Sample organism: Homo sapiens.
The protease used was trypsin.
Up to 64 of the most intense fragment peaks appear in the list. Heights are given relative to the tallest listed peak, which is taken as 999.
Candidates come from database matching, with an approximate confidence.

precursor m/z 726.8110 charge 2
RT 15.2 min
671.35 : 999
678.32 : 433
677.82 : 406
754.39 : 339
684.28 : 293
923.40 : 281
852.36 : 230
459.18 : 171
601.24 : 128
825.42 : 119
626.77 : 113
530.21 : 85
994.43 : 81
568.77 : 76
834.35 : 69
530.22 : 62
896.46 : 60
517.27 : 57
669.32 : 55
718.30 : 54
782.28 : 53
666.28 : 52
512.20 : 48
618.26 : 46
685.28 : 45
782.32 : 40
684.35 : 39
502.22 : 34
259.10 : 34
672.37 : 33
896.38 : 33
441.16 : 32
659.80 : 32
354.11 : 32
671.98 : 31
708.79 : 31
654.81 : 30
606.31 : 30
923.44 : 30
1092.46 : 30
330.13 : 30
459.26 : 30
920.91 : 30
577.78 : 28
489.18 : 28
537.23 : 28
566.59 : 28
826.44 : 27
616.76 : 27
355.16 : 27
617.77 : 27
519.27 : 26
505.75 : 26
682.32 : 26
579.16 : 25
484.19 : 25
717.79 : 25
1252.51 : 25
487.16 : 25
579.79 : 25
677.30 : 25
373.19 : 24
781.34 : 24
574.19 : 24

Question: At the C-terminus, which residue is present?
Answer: The residue is arginine (R).

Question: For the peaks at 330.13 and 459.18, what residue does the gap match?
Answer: Gap of 129.05 observed, consistent with residue mass 129.04 for glutamate (E).

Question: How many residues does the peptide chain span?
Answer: 14 residues long.

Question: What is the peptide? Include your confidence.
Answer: AEEEAAT[+79.9663]PGGGVER
Est. probability: 90%

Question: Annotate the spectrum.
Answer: b3 = 330.13 | b4-H2O = 441.16 | b4 = 459.18 | a5 = 502.22 | b5-H2O = 512.20 | y5 = 517.27 | b5 = 530.21 | y12-H3PO4++ = 577.78 | b6 = 601.24 | y12-NH3++ = 618.26 | y12++ = 626.77 | y7 = 671.35 | p-H3PO4++ = 677.82 | p-H3PO4++ M+1 = 678.32 | b7-H3PO4 = 684.28 | p-H2O++ = 717.79 | y8-H3PO4 = 754.39 | b8-H3PO4 = 781.34 | y9-H3PO4 = 825.42 | y8-H2O = 834.35 | y8 = 852.36 | y10-H3PO4 = 896.46 | y9 = 923.40 | y10 = 994.43 | y12 = 1252.51

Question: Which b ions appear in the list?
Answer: b3, b4, b5 and b6.

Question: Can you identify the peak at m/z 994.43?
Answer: At m/z 994.43 the ion is y10, which denotes the last 10 residues (AATPGGGVER), charge 1+.